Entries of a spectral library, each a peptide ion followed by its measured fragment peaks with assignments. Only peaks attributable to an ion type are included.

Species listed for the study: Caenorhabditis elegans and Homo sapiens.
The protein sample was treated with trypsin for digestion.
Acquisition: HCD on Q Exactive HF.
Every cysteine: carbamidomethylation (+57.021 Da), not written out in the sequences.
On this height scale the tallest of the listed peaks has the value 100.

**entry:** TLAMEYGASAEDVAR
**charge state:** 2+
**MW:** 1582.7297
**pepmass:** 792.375
# mz	rel. int.	Ion
136.08	39	imm(Y)
158.09	12	y1-NH3
175.09	19	internal-AM-CO
175.12	61	y1
187.14	96	a2
197.13	14	b2-H2O
201.09	18	internal-AE
203.08	27	internal-AM
215.14	100	b2
246.16	11	y2
261.09	15	internal-ME
268.17	11	b3-H2O
286.18	81	b3
332.13	17	internal-AME
345.22	37	y3
417.22	10	b4
460.25	12	y4
660.33	11	y6
747.37	36	y7
818.40	21	y8
875.42	89	y9
1038.49	82	y10
1167.53	45	y11
1298.58	30	y12
1369.60	28	y13
Probability correct: 0.99